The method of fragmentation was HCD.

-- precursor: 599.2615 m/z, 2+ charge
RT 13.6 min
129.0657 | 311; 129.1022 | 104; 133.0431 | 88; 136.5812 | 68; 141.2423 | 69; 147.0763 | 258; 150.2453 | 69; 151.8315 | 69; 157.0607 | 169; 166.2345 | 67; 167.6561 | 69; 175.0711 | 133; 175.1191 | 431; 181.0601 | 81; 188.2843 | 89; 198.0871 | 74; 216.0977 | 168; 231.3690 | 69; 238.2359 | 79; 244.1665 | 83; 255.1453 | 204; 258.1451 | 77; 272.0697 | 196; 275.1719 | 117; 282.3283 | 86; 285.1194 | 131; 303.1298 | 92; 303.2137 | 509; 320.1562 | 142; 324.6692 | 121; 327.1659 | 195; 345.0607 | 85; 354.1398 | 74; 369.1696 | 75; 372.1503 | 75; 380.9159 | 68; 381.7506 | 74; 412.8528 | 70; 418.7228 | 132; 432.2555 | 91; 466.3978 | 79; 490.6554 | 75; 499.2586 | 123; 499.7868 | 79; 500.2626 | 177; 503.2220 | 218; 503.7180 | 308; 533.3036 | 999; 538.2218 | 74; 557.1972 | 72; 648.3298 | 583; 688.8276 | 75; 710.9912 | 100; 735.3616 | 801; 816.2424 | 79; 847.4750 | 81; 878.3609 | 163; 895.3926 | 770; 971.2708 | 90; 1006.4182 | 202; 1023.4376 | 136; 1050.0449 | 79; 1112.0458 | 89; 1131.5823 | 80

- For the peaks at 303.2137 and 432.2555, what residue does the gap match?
  A gap of 129.0418 fits glutamate (E), residue mass 129.0426.

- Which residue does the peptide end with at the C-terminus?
  R, arginine.

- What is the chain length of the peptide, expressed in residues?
  The peptide is 10 residues long.

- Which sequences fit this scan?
  SSQC[Carbamidomethyl]SN[Deamidated]TEKR
Confidence: 99%

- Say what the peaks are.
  {"533.3036": "y4", "735.3616": "y6", "895.3926": "y7", "648.3298": "y5", "303.2137": "y2", "175.1191": "y1", "503.7180": "y8-NH3++", "147.0763": "a2", "503.2220": "y8-H2O++", "1006.4182": "y8-NH3", "157.0607": "b2-H2O", "216.0977": "internal SQ", "878.3609": "y7-NH3", "175.0711": "b2", "285.1194": "b3-H2O", "324.6692": "y5++", "303.1298": "b3", "432.2555": "y3", "133.0431": "immonium C(cam)", "258.1451": "internal EK", "198.0871": "internal SQ-H2O"}

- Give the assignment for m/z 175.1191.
  The ion at m/z 175.1191 is y1, corresponding to the last residue (R), charge 1+.

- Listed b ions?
  b2 and b3.

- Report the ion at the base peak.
  The m/z 533.3036 peak is y4, meaning the last 4 residues (TEKR), charge 1+.